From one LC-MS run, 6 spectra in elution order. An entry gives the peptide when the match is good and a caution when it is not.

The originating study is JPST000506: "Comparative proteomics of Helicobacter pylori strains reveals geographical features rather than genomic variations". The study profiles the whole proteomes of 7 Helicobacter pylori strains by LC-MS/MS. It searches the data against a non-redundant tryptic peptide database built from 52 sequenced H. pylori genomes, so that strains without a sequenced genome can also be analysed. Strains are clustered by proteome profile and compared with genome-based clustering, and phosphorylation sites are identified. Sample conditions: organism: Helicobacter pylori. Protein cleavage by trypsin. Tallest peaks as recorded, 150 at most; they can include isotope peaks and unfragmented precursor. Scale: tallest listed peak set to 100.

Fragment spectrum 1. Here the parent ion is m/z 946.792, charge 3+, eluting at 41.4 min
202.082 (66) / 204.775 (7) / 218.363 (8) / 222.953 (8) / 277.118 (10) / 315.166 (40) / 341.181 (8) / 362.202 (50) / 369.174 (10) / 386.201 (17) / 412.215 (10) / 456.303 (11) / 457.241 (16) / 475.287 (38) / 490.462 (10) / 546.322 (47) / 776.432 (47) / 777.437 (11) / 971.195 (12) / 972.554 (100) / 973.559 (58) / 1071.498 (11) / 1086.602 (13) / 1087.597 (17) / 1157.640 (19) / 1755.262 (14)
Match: SNIAASTGSAC(cam)ASEDLEANPVM(ox)VAIGASK isolated at M+1
ID confidence: 0.80
Other contenders: SNIAASTGSAC(cam)ASEDLEANP(ox)VMVAIGASK isolated at M+1, probability 0.10
Organism: Helicobacter pylori
Precursor neutral mass: 2837.354 Da (M+1 peak)
Interpreted peaks for the first candidate:
m/z 202.082: b2
m/z 315.166: b3
m/z 362.202: y4
m/z 369.174: b4-NH3
m/z 386.201: b4
m/z 457.241: b5
m/z 475.287: y5
m/z 546.322: y6

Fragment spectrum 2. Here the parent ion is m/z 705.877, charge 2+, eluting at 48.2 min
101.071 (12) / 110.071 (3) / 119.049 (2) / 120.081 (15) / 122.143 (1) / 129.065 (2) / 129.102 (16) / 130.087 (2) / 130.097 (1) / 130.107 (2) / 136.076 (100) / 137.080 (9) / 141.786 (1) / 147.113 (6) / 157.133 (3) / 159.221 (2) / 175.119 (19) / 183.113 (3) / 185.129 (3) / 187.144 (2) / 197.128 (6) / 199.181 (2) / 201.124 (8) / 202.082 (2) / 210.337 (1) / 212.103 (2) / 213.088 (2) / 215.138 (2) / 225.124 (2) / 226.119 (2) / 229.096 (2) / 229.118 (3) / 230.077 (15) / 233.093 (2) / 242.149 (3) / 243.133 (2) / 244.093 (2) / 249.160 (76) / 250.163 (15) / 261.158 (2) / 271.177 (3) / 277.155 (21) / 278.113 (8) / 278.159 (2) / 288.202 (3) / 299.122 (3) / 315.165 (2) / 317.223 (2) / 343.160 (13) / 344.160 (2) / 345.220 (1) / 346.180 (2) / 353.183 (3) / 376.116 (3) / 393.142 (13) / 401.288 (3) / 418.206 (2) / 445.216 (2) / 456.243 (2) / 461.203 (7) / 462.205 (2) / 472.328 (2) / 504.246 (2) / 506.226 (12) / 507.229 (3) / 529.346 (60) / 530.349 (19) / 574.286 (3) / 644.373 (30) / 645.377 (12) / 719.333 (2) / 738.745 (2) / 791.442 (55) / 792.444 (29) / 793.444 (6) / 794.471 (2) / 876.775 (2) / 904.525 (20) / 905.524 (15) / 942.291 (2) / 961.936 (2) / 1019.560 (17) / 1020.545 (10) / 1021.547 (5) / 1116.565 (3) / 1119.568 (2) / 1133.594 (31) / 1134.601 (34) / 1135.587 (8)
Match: LYNDLFDGAIIR isolated at M+1
ID confidence: 0.50
Other contenders: LYNDLFDGALIR isolated at M+1, probability 0.50
Precursor neutral mass: 1409.739 Da (M+1 peak)
Interpreted peaks for the first candidate:
m/z 101.071: int GA-CO
m/z 120.081: Imm-F
m/z 129.065: int GA
m/z 136.076: Imm-Y
m/z 137.080: Imm-Y 13C
m/z 157.133: int AI-CO
m/z 175.119: y1
m/z 185.129: int AI
m/z 201.124: int DL-CO
m/z 202.082: int ND-CO
m/z 229.118: int DL
m/z 230.077: int ND
m/z 242.149: int GAI
m/z 244.093: int DGA
m/z 249.160: a2
m/z 250.163: a2 13C
m/z 261.158: int LF
m/z 271.177: y2-NH3
m/z 277.155: b2
m/z 278.113: int YN
m/z 278.159: b2 13C
m/z 288.202: y2
m/z 343.160: int NDL
m/z 344.160: int NDL 13C
m/z 393.142: int YND
m/z 401.288: y3
m/z 472.328: y4
m/z 506.226: b4
m/z 507.229: b4 13C
m/z 529.346: y5
m/z 530.349: y5 13C
m/z 644.373: y6
m/z 645.377: y6 13C
m/z 791.442: y7
m/z 792.444: y7 13C
m/z 793.444: y7 13C2
m/z 904.525: y8
m/z 905.524: y8 13C
m/z 1019.560: y9
m/z 1116.565: y10-NH3
m/z 1133.594: y10
m/z 1134.601: y10 13C

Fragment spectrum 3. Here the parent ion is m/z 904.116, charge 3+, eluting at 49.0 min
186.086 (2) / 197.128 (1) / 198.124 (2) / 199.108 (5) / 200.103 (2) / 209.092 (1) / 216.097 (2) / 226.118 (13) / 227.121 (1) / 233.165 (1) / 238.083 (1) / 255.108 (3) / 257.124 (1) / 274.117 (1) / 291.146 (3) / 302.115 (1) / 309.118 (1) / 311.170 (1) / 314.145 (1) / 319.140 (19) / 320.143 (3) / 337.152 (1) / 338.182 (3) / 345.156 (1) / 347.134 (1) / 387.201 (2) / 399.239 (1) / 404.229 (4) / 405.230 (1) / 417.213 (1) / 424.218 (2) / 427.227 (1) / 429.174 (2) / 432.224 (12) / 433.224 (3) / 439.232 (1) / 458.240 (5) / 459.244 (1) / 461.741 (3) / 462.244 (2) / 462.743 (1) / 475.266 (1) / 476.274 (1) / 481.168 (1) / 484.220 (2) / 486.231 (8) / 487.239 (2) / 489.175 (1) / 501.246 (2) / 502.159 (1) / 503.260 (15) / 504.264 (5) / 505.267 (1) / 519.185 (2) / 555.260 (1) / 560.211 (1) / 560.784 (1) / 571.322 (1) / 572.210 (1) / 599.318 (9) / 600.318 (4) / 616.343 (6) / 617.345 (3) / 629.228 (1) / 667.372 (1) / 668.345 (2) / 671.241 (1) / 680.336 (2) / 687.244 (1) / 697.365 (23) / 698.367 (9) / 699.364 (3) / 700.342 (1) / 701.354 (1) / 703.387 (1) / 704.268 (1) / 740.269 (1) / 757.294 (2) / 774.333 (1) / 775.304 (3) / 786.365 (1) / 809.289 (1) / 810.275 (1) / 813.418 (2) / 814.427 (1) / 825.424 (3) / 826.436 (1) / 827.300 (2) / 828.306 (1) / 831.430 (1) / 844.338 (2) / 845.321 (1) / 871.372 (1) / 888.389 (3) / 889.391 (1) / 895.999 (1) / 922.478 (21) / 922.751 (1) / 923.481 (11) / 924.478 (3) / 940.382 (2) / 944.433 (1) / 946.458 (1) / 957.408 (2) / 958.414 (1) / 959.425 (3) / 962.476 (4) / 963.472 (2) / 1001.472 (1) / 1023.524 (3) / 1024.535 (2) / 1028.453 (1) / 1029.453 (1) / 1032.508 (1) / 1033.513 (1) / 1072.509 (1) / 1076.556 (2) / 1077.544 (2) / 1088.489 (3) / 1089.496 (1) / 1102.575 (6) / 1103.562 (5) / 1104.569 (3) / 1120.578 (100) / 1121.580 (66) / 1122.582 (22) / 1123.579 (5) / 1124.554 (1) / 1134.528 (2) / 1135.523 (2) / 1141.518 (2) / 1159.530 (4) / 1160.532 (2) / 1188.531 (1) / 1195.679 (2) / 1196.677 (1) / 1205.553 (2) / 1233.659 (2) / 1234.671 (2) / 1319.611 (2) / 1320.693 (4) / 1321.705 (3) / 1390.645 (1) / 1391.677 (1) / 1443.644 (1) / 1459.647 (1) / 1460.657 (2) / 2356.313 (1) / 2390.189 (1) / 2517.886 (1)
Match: (cam)-GGFIALSQMGDANASIPTPQPVYYR
ID confidence: 0.70
Other contenders: n/a
Precursor neutral mass: 2709.326 Da
Interpreted peaks:
m/z 186.086: int AN
m/z 197.128: int PV
m/z 198.124: int PQ-CO
m/z 199.108: int PT
m/z 216.097: int SQ
m/z 226.118: int PQ
m/z 227.121: int PQ 13C
m/z 257.124: int ANA
m/z 291.146: a3
m/z 319.140: b3
m/z 320.143: b3 13C
m/z 338.182: y2
m/z 404.229: a4
m/z 405.230: a4 13C
m/z 424.218: int PTPQ
m/z 432.224: b4
m/z 433.224: b4 13C
m/z 461.741: y7^2
m/z 462.244: y7^2 13C
m/z 462.743: y7^2 13C2
m/z 475.266: a5
m/z 484.220: y3-NH3
m/z 501.246: y3
m/z 503.260: b5
m/z 504.264: b5 13C
m/z 505.267: b5 13C2
m/z 616.343: b6
m/z 617.345: b6 13C
m/z 680.336: y5-NH3
m/z 697.365: y5
m/z 698.367: y5 13C
m/z 699.364: y5 13C2
m/z 813.418: b8-H2O
m/z 814.427: b8-H2O 13C
m/z 825.424: y6
m/z 831.430: b8
m/z 922.478: y7
m/z 923.481: y7 13C
m/z 924.478: y7 13C2
m/z 962.476: b9
m/z 963.472: b9 13C
m/z 1023.524: y8
m/z 1024.535: y8 13C
m/z 1102.575: y9-H2O
m/z 1120.578: y9
m/z 1121.580: y9 13C
m/z 1122.582: y9 13C2
m/z 1123.579: y9 13C3
m/z 1134.528: b11
m/z 1135.523: b11 13C
m/z 1188.531: b12-NH3
m/z 1205.553: b12
m/z 1233.659: y10
m/z 1234.671: y10 13C
m/z 1319.611: b13
m/z 1320.693: y11
m/z 1321.705: y11 13C
m/z 1390.645: b14
m/z 1460.657: b15-NH3

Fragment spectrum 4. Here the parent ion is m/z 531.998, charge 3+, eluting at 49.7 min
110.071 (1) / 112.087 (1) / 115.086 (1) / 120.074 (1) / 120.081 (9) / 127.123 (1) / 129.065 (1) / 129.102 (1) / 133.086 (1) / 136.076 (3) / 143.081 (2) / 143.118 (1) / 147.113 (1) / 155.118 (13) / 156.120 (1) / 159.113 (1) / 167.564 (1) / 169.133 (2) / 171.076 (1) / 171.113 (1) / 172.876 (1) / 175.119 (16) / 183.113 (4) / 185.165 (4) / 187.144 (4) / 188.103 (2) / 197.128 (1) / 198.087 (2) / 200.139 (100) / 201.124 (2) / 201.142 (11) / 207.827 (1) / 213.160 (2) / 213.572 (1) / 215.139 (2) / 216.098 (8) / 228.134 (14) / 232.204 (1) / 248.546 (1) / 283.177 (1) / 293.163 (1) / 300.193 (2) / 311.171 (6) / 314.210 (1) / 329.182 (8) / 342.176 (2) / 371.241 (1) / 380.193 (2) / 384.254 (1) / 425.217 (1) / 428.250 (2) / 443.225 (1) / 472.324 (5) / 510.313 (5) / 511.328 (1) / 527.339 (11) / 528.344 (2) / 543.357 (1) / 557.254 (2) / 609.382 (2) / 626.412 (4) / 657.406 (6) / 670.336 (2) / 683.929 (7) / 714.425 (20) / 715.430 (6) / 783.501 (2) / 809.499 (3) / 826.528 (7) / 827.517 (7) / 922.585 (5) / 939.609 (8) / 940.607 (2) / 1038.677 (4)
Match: (cam)-GLNTIVLSLVPVRR
ID confidence: 0.65
Other contenders: n/a
Precursor neutral mass: 1592.972 Da
Interpreted peaks:
m/z 112.087: Imm-R-NH3
m/z 169.133: int VP-CO
m/z 175.119: y1
m/z 183.113: int LS-H2O
m/z 185.165: int IV-CO
m/z 187.144: int TI-CO
m/z 188.103: int NT-CO
m/z 197.128: int VP
m/z 198.087: int NT-H2O
m/z 200.139: a2
m/z 201.124: int LS
m/z 201.142: a2 13C
m/z 213.160: int IV
m/z 215.139: int TI
m/z 216.098: int NT
m/z 228.134: b2
m/z 300.193: int VLS
m/z 311.171: int LNT-H2O
m/z 314.210: int TIV
m/z 329.182: int LNT
m/z 342.176: b3
m/z 425.217: b4-H2O
m/z 428.250: int NTIV
m/z 443.225: b4
m/z 510.313: y4-NH3
m/z 511.328: y9-NH3^2
m/z 527.339: y4
m/z 528.344: y4 13C
m/z 609.382: y5-NH3
m/z 626.412: y5
m/z 683.929: y12^2
m/z 809.499: y7-NH3
m/z 826.528: y7
m/z 922.585: y8-NH3
m/z 939.609: y8
m/z 940.607: y8 13C
m/z 1038.677: y9

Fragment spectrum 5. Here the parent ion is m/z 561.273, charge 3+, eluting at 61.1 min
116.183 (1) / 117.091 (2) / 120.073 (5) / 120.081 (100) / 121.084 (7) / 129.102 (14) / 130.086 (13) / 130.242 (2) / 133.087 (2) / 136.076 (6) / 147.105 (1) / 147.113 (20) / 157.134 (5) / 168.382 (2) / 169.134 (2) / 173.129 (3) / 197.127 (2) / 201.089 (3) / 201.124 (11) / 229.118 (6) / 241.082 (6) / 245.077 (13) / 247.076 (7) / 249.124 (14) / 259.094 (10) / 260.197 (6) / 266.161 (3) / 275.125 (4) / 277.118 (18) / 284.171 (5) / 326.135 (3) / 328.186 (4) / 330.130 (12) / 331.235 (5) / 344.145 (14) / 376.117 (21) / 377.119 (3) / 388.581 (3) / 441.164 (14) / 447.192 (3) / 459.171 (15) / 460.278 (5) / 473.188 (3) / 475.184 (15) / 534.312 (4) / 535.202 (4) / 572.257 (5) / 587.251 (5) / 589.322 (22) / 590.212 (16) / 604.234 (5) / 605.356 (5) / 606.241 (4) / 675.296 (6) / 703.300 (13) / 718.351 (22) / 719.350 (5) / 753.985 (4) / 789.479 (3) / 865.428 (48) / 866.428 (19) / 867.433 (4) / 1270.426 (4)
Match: MDEVDLIFEEEAIK isolated at M+1
ID confidence: 0.99
Other contenders: n/a
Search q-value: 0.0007
Organism: Helicobacter pylori
Precursor neutral mass: 1680.797 Da (M+1 peak)
Interpreted peaks:
m/z 120.081: Imm-F
m/z 121.084: Imm-F 13C
m/z 129.102: y1-H2O
m/z 130.086: y1-NH3
m/z 147.113: y1
m/z 201.089: int EA
m/z 201.124: int EV-CO
m/z 229.118: int EV
m/z 241.082: int EE-H2O
m/z 245.077: int DE
m/z 247.076: b2
m/z 249.124: int FE-CO
m/z 259.094: int EE
m/z 260.197: y2
m/z 277.118: int FE
m/z 326.135: int DEV-H2O
m/z 328.186: int VDL
m/z 330.130: int EEA
m/z 331.235: y3
m/z 344.145: int DEV
m/z 376.117: b3
m/z 377.119: b3 13C
m/z 447.192: a4
m/z 459.171: int DEVD
m/z 460.278: y4
m/z 475.184: b4
m/z 535.202: int FEEE
m/z 589.322: y5
m/z 590.212: b5
m/z 703.300: b6
m/z 865.428: y7
m/z 866.428: y7 13C
m/z 867.433: y7 13C2

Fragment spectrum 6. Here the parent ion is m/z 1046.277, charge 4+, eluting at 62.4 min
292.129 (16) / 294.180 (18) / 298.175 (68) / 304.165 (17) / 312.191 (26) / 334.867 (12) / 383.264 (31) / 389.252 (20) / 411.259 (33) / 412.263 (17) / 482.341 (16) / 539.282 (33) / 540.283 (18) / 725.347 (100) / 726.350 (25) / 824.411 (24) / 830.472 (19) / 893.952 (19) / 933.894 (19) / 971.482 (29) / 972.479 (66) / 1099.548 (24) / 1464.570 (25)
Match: VPTIVNQDGFLC(cam)SHTVQNVRPLSDAVAYQFVGEYQTK isolated at M+1
ID confidence: 0.55
Other contenders: n/a
Precursor neutral mass: 4181.079 Da (M+1 peak)
Interpreted peaks:
m/z 292.129: int YQ
m/z 294.180: int PTI-H2O
m/z 298.175: b3
m/z 304.165: int FVG
m/z 312.191: int PTI
m/z 383.264: a4
m/z 411.259: b4
m/z 412.263: b4 13C
m/z 539.282: y4
m/z 540.283: y4 13C
m/z 725.347: y6
m/z 726.350: y6 13C
m/z 824.411: y7
m/z 971.482: y8
m/z 972.479: y8 13C
m/z 1099.548: y9